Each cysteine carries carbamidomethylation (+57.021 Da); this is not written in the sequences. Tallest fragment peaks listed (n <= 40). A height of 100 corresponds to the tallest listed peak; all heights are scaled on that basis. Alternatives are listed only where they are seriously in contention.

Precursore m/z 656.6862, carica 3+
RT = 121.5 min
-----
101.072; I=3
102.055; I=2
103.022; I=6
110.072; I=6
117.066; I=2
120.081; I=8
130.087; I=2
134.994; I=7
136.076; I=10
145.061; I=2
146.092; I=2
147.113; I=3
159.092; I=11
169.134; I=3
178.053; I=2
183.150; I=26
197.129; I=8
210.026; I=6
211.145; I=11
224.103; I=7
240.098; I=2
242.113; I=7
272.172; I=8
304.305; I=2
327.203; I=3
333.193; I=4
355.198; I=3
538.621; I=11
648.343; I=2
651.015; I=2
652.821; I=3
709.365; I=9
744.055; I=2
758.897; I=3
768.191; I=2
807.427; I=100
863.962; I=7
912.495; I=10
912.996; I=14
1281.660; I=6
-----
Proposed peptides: {"GSPLPVLSWANREEVWK": "99%"}
Modifications: none | Calculated mass: 1967.0265 Da | Error: +5.2 ppm | From protein: G1/S-specific cyclin-E1 (CCNE1, P24864) | Location: 102-118 | Neutral mass: 1967.037 Da | Residues whose order the peaks leave open: G1-S2, S8-V15
Interpreted peaks:
147.113	y1
333.193	y2
652.821	y10++
709.365	y11++
758.897	y12++
807.427	y13++
863.962	y14++
912.495	y15++
145.061	b2
242.113	b3
355.198	b4
130.087	y1-NH3
224.103	b3-H2O
117.066	a2
327.203	a4
169.134	internal PV-CO
183.150	internal PL-CO
197.129	internal PV
211.145	internal PL
102.055	immonium E
159.092	immonium W
912.996	y15++ isotope

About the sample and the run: Taxon: Homo sapiens. Cleaved with trypsin. Ion dissociation was performed by HCD.